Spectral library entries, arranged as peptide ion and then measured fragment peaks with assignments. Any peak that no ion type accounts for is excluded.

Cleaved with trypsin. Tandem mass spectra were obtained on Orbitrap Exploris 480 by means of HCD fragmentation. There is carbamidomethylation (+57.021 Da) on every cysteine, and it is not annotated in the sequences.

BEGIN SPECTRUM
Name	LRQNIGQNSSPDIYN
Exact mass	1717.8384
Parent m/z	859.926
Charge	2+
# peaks
136.076  81 "immonium Y" | 279.097  22 "y2-NH3+" | 296.124  25 "y2+" | 326.170  25 "PDI internal" | 604.260  28 "y5-NH3+" |
621.290  29 "y5+" | 625.378  32 "b5+" | 647.318  13 "b12-NH3++" | 655.826  30 "b12++" | 810.457  23 "b7+" |
924.500  18 "b8+" | 1011.533  21 "b9+" | 1080.563  16 "b10-H2O+" | 1081.543  12 "b10-NH3+" | 1098.565  100 "b10+" |
1310.645  46 "b12+" | 1423.722  32 "b13+"
END SPECTRUM
Assignment confidence: 0.99

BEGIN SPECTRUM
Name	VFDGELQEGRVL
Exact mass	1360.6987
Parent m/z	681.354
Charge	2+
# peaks
101.071  13 "immonium Q" | 120.081  64 "immonium F" | 219.149  80 "a2+" | 247.143  25 "b2+" | 362.170  12 "b3+" |
399.225  12 "y7-NH3++" | 444.294  20 "y4+" | 573.333  35 "y5+" | 684.362  54 "y6-NH3+" | 701.392  47 "y6+" |
814.477  51 "y7+" | 943.519  12 "y8+" | 1000.541  45 "y9+" | 1115.567  100 "y10+" | 1262.638  15 "y11+"
END SPECTRUM
Assignment confidence: 0.99